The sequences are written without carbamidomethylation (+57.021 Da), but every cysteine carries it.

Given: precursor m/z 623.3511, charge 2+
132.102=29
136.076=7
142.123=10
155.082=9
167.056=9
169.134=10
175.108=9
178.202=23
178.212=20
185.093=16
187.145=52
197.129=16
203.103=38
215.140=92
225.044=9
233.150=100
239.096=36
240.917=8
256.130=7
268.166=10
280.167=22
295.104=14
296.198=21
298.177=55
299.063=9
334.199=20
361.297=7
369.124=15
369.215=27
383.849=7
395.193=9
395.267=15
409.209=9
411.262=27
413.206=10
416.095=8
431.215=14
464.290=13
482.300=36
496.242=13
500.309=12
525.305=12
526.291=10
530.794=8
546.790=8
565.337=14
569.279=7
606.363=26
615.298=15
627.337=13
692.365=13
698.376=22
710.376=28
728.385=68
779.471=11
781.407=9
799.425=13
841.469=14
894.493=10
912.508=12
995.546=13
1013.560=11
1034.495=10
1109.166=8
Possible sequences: {"ITTDPTVLATTL": 0.99}
Molecular formula: C55H96N12O20
Calculated mass: 1244.6864 Da
Bond coverage: 7 of 11
From protein: Histone-lysine N-methyltransferase SETD5 (SETD5, Q9C0A6)
Specificity: one end was not made by the enzyme
Peak identities:
132.102=29 <y1>
136.076=7 <none>
142.123=10 <none>
155.082=9 <none>
167.056=9 <none>
169.134=10 <none>
175.108=9 <internal TT-CO>
178.202=23 <none>
178.212=20 <none>
185.093=16 <internal TT-H2O>
187.145=52 <a2>
197.129=16 <b2-H2O>
203.103=38 <internal TT>
215.140=92 <b2>
225.044=9 <none>
233.150=100 <y2>
239.096=36 <none>
240.917=8 <none>
256.130=7 <none>
268.166=10 <none>
280.167=22 <none>
295.104=14 <none>
296.198=21 <none>
298.177=55 <b3-H2O>
299.063=9 <none>
334.199=20 <y3>
361.297=7 <none>
369.124=15 <none>
369.215=27 <none>
383.849=7 <none>
395.193=9 <none>
395.267=15 <none>
409.209=9 <none>
411.262=27 <internal PTVL>
413.206=10 <b4-H2O>
416.095=8 <none>
431.215=14 <b4>
464.290=13 <none>
482.300=36 <internal PTVLA>
496.242=13 <none>
500.309=12 <y5-H2O>
525.305=12 <none>
526.291=10 <none>
530.794=8 <none>
546.790=8 <none>
565.337=14 <none>
569.279=7 <none>
606.363=26 <none>
615.298=15 <none>
627.337=13 <none>
692.365=13 <none>
698.376=22 <none>
710.376=28 <b7-H2O>
728.385=68 <b7>
779.471=11 <none>
781.407=9 <none>
799.425=13 <none>
841.469=14 <b8>
894.493=10 <b9-H2O>
912.508=12 <b9>
995.546=13 <b10-H2O>
1013.560=11 <b10>
1034.495=10 <none>
1109.166=8 <none>

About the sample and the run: The sample was prepared from Homo sapiens. Sample conditions: material: cells; genotype: overexpression of Flag-tagged SETD5 and OGT; treatment: Thiamet-G (OGA inhibitor); extract: anti-FLAG immunoprecipitation, SETD5 gel band in-gel tryptic digest. Digestion protease: trypsin. Instrument: Orbitrap Fusion Lumos, HCD.